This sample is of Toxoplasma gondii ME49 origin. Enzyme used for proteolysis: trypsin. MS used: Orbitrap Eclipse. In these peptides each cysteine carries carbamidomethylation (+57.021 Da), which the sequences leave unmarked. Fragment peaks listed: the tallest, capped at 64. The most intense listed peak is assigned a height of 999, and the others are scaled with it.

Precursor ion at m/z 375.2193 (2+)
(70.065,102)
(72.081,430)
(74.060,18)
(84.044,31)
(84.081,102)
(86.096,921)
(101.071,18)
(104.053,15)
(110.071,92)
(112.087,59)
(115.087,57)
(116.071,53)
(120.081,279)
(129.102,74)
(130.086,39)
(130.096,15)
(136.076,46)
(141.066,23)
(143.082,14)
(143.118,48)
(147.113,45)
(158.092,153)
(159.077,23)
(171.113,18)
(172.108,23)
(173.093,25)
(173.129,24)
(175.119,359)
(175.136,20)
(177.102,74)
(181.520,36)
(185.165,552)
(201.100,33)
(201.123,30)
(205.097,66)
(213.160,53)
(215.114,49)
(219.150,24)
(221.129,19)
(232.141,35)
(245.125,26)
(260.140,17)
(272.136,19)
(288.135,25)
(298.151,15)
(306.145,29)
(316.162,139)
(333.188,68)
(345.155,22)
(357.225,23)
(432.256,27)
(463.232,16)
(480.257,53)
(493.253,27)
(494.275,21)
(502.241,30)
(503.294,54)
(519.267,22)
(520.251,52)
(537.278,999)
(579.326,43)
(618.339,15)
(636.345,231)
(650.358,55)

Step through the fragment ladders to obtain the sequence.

Precursor: m/z 375.2193; charge: 2+; neutral mass: 748.424 Da.

Reading the y ions from the C-terminus, with water plus a proton (19.018) as the start:
y1 175.119: +156.101 = R
y2 232.141: +57.022 = G
y3 333.188: +101.047 = T
y4 480.257: +147.069 = F
y5 537.278: +57.021 = G
y6 636.345: +99.067 = V
How far from the last y ion to MH+? 113.09 = L/I

Answer: the peptide is LVGFTGR, with calculated mass 748.423 Da. Note that the steps do not separate L from I.

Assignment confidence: 99%
Assigned peaks: 537.278 is y5; 86.096 is immonium L/I; 185.165 is a2; 72.081 is immonium V; 175.119 is y1; 120.081 is immonium F; 636.345 is y6; 158.092 is y1-NH3; 316.162 is y3-NH3; 177.102 is internal GF-CO; 333.188 is y3; 205.097 is internal GF; 112.087 is immonium R-NH3; 480.257 is y4; 213.160 is b2; 520.251 is y5-NH3; 215.114 is y2-NH3; 232.141 is y2; 306.145 is internal GFT; 288.135 is internal GFT-H2O; 159.077 is internal TG; 141.066 is internal TG-H2O; 519.267 is y5-H2O; 74.060 is immonium T; 260.140 is y5-H2O++; 463.232 is y4-NH3; 618.339 is y6-H2O